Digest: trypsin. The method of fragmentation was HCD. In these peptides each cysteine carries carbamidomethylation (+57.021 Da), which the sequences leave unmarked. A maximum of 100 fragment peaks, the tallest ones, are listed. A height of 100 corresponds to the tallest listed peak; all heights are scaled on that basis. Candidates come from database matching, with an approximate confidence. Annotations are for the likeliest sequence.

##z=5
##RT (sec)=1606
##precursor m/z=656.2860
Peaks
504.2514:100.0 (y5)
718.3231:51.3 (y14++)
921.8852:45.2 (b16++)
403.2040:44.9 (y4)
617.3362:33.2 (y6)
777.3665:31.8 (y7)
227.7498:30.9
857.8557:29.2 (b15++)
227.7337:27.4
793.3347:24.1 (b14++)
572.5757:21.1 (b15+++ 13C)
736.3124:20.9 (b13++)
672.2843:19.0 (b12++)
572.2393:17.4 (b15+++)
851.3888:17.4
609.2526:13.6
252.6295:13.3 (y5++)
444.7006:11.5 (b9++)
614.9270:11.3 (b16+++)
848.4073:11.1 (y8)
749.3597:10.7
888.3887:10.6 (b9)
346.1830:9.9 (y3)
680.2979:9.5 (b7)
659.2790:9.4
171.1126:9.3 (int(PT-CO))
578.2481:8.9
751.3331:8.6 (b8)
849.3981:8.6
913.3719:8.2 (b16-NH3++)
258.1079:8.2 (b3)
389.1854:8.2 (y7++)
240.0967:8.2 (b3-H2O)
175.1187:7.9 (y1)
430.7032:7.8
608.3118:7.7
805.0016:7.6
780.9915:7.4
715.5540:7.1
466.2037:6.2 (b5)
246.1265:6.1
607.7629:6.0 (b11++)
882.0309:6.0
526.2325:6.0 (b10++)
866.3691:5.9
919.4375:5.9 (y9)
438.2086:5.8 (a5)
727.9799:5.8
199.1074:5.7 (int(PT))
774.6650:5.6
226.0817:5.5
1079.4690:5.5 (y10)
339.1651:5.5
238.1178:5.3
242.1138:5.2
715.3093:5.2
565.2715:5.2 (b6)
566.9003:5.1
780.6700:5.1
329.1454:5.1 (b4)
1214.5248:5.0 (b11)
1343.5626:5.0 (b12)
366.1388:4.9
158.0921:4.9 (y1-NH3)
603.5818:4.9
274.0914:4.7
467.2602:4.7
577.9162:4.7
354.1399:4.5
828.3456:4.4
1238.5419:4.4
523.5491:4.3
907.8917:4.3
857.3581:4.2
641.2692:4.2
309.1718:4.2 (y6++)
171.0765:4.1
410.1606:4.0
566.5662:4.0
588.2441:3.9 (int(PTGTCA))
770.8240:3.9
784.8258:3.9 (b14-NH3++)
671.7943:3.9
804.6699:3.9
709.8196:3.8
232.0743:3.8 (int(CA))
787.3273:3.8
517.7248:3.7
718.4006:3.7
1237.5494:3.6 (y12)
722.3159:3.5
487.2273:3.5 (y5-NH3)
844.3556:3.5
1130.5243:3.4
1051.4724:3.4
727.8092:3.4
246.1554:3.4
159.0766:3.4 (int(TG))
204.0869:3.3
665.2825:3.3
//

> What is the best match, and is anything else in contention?
AADAHVDAHYYEQNEQPTGTCAACITGGNR
Reliability: secure
Not ruled out: none in contention

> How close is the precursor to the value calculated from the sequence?
Theoretical m/z = 656.2863, thus error = -0.4 ppm.

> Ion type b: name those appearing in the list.
b3, b4, b5, b6, b7, b8, b9, b10, b11, b12, b13, b14, b15 and b16.

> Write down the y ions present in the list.
y1, y3, y4, y5, y6, y7, y8, y9, y10, y12 and y14.

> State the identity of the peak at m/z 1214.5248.
Peak at m/z 1214.5248, assigned b11: the first 11 residues (AADAHVDAHYY), charge 1+.